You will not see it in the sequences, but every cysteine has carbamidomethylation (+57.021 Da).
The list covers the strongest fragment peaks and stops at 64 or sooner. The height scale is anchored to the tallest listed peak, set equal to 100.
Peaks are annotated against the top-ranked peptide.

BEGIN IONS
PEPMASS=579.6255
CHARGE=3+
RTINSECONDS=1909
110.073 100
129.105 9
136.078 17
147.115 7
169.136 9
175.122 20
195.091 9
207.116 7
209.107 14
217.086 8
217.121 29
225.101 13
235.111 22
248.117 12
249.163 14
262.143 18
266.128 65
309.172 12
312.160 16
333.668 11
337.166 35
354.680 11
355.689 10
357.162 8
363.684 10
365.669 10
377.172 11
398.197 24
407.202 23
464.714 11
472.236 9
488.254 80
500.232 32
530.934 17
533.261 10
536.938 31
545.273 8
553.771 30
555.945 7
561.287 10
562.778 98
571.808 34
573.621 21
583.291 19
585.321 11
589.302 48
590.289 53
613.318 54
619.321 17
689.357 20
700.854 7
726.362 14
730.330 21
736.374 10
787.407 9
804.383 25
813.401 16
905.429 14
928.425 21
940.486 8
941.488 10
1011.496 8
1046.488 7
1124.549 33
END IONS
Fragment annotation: {"y1 +R": 175.122, "y4 +PSE": 488.254, "y5 +T": 589.302, "y6 +H": 726.362, "y6++": 363.684, "y7 +S": 813.401, "y7++": 407.202, "y8 +D": 928.425, "y8++": 464.714, "y10 +PV": 1124.549, "y10++": 562.778, "y11++ +I": 619.321, "y12++ +Y": 700.854, "y13++ +A": 736.374, "y14+++ +H": 536.938, "y15+++ +G": 555.945, "b3 +AGH": 266.128, "b4 +A": 337.166, "b5 +Y": 500.232, "b6 +I": 613.318, "b7++ +P": 355.689, "b10 +VDS": 1011.496, "y6-H2O++": 354.680, "y7-H2O++": 398.197, "y10-H2O++": 553.771, "b3-H2O": 248.117, "a4": 309.172, "a5": 472.236, "a6": 585.321, "precursor-H2O+++": 573.621, "GH internal": 195.091, "AY-CO internal": 207.116, "HA internal": 209.107, "SE internal": 217.086, "SH internal": 225.101, "AY internal": 235.111, "PVD internal": 312.160, "imm. H": 110.073, "imm. Y": 136.078}
Candidates, best first:
* AGHAYIPVDSHTPSER (99%)
Elemental formula: C75H113N23O25; Matched intensity: 71%; Bond coverage: 13 of 15; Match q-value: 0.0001; Organism: Carnobacterium maltaromaticum
Another precursor seems to contribute: TTHTAAM(+15.99)VTDVGGVDDK (3+, m/z 578.61): y1 147.115, y2 262.143, y3 377.172, y5 533.261, b6 583.291, y6 590.289, y7 689.357, b7 730.330, y8 804.383, y9 905.429

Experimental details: Sample conditions: material: bacterial cells; medium: meat simulation medium; time: exponential growth phase. The proteins had been digested by trypsin. Fragmentation: HCD; instrument: Q Exactive HF-X.